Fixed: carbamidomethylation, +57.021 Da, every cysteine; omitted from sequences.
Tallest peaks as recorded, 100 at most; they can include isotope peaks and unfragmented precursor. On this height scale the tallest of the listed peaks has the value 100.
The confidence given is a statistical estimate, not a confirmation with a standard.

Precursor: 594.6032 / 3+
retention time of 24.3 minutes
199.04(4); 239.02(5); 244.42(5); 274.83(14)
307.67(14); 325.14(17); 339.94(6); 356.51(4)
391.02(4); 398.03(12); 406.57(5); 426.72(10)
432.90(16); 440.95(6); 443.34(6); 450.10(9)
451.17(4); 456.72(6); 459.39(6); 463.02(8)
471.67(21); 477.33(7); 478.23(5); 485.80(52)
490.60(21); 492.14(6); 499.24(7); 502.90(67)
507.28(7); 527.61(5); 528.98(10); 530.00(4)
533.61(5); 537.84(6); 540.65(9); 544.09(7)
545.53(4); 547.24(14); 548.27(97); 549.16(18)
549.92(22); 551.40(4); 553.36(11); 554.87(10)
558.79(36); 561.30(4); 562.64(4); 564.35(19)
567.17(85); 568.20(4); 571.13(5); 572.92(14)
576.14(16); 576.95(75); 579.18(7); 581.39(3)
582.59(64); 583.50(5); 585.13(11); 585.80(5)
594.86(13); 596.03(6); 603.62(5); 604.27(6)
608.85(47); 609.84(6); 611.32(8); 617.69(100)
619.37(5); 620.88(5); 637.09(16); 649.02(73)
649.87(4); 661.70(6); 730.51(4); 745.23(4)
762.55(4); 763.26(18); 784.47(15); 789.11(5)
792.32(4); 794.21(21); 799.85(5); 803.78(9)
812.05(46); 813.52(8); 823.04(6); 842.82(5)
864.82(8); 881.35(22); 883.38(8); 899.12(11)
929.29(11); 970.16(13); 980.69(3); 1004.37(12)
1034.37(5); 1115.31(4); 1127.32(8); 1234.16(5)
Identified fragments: 617.69 [b11(2+)]; 548.27 [y4]; 567.17 [b10(2+)]; 649.02 [y5]; 485.80 [b9(2+)]; 608.85 [b11-H2O(2+)]; 812.05 [y6]; 794.21 [y6-H2O]; 490.60 [y8-H2O(2+)]; 549.16 [y4 M+1]; 763.26 [y13-H2O(2+)]; 325.14 [y5(2+) or a3]; 637.09 [b6]; 572.92 [y9(2+)]; 970.16 [b9]; 899.12 [b8]; 450.10 [b8(2+)]; 1127.32 [y9-H2O]; 883.38 [y7]; 463.02 [b4-H2O]; 239.02 [b2]; 649.87 [y5 M+1]
Candidate sequences:
  THNQGVFDAYTPEM[Oxidation]R (prob. 99%)
Molecular formula: C76H112N22O26S
Calculated monoisotopic mass: 1780.7839 Da
Error: +2.2 ppm
Bonds covered: 6 of 14
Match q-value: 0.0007
Protein's organism: Trichococcus patagoniensis
Precursor neutral mass: 1780.788 Da
Order not shown by the fragments: T1-H2, N3-V6, F7-D8, P12-R15

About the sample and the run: Organism of origin: Trichococcus patagoniensis. The enzyme used for digestion was trypsin. The measurements used LTQ Orbitrap as the mass spectrometer and CID for fragmentation. MS2 resolution: low (0.5 m/z tolerance).